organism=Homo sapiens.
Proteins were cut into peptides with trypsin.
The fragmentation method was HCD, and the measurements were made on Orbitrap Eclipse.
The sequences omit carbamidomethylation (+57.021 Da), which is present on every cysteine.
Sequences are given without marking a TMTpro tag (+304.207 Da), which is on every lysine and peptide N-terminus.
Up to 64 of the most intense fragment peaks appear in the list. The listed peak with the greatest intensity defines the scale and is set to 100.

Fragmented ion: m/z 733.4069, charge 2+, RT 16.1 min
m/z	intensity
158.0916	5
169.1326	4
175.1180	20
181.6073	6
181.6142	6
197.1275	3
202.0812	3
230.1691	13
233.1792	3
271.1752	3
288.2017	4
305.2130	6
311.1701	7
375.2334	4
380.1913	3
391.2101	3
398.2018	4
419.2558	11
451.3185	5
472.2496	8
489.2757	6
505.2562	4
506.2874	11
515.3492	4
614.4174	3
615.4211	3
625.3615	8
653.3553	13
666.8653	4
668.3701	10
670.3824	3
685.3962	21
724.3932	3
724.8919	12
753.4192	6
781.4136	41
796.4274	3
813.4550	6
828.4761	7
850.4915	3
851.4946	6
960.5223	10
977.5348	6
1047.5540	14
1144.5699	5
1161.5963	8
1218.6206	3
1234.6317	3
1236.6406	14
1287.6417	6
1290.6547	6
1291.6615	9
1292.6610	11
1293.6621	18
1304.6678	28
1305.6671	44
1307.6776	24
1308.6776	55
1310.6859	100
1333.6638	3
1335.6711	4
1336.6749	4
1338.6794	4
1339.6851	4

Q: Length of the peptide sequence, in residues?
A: 10 residues long.

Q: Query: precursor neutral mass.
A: It comes to 1464.799 Da, via (m/z − 1.00728) × 2.

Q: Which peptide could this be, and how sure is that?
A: NSFQPVNSLR
Chance of being right: 0.99

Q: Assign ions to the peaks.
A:
b4 781.41
y6 685.40
y1 175.12
y9 1047.55
b3 653.36
prec-NH3(2+) 724.89
b2 506.29
b1 419.26
y6-NH3 668.37
y8 960.52
a3 625.36
y4-NH3 472.25
internal PVN 311.17
whole tag 305.21
a4 753.42
b6 977.53
y4 489.28
y7 813.46
y1-NH3 158.09
y3 375.23
internal PVNS 398.20
y2 288.20
y7-NH3 796.43
y2-NH3 271.18
prec-H2O(2+) 724.39

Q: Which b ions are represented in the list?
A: b1, b2, b3, b4 and b6.

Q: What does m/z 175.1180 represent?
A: The identity of the m/z 175.1180 peak is y1: the last residue (R), charge 1+.